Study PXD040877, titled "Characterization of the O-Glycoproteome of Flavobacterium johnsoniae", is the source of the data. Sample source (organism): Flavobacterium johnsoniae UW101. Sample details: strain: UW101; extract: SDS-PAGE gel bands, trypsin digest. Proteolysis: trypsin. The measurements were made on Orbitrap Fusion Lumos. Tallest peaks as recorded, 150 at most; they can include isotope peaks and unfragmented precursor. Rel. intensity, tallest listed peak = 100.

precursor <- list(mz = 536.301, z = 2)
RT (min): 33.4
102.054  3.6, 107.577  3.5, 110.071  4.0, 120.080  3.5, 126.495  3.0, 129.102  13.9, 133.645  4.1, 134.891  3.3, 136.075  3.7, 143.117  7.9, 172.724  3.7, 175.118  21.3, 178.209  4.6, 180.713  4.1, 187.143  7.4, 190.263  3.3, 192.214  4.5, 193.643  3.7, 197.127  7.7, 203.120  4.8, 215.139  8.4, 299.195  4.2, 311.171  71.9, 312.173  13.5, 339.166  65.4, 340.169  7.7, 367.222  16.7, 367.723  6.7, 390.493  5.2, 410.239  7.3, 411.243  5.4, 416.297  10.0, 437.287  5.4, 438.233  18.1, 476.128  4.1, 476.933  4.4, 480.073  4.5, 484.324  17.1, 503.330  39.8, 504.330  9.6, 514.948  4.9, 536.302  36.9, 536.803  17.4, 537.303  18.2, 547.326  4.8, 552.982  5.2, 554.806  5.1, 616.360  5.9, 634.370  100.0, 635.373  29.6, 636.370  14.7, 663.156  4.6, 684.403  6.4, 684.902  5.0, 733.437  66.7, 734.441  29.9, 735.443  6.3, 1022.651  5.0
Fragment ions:
- 175.118: y1
- 311.171: a4
- 312.173: a4 13C
- 339.166: b4
- 340.169: b4 13C
- 367.222: y6++
- 367.723: y6++ 13C
- 410.239: a5
- 416.297: y3
- 438.233: b5
- 503.330: y4
- 504.330: y4 13C
- 536.302: precursor++
- 536.803: precursor++ 13C
- 537.303: precursor++ 13C2
- 616.360: y5-H2O
- 634.370: y5
- 635.373: y5 13C
- 733.437: y6
- 734.441: y6 13C
- 735.443: y6 13C2
Match: (-17.03)-QGAVVMSLKR, probability 99%
Intensity explained: 74%
Backbone bonds with an ion: 5 of 9
From protein: Aspartate kinase (Fjoh_1216, A5FKM7)
Position in protein: 50-59
Measured neutral mass: 1070.587 Da
Order not shown by the fragments: Q1-V4, L8-K9